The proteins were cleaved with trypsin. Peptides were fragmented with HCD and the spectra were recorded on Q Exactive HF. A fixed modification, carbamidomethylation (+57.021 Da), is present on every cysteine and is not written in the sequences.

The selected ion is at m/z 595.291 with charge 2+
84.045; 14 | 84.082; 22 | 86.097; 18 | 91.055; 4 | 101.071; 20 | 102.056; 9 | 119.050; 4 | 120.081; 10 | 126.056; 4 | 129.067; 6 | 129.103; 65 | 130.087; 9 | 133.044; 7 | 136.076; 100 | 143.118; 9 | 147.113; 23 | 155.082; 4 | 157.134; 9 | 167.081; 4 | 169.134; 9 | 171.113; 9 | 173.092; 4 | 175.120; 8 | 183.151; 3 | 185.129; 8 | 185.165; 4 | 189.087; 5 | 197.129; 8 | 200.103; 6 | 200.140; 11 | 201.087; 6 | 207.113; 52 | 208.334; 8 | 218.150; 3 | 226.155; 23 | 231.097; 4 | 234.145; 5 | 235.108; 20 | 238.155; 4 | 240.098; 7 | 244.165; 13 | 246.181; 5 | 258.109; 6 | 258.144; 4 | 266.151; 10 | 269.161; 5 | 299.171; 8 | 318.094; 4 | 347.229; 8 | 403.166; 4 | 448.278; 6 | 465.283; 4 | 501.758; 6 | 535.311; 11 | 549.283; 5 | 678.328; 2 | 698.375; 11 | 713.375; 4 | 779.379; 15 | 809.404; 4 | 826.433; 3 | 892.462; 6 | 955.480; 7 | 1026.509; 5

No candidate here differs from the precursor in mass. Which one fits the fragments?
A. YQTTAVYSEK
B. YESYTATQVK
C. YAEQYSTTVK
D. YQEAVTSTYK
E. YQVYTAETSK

Option C, YAEQYSTTVK. Matched fragment ions of the b and y series: 2 for A, 3 for B, 10 for C, 3 for D and 3 for E.

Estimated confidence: 99%
Fragment ions: 84.045 -> imm(E-18) | 84.082 -> imm(K-17) | 101.071 -> imm(Q) | 102.056 -> imm(E) | 129.103 -> y1-18 | 130.087 -> y1-17 | 136.076 -> imm(Y) | 147.113 -> y1 | 207.113 -> a2 | 235.108 -> b2 | 246.181 -> y2 | 347.229 -> y3 | 448.278 -> y4 | 535.311 -> y5 | 698.375 -> y6 | 809.404 -> y7-17 | 826.433 -> y7 | 955.480 -> y8 | 1026.509 -> y9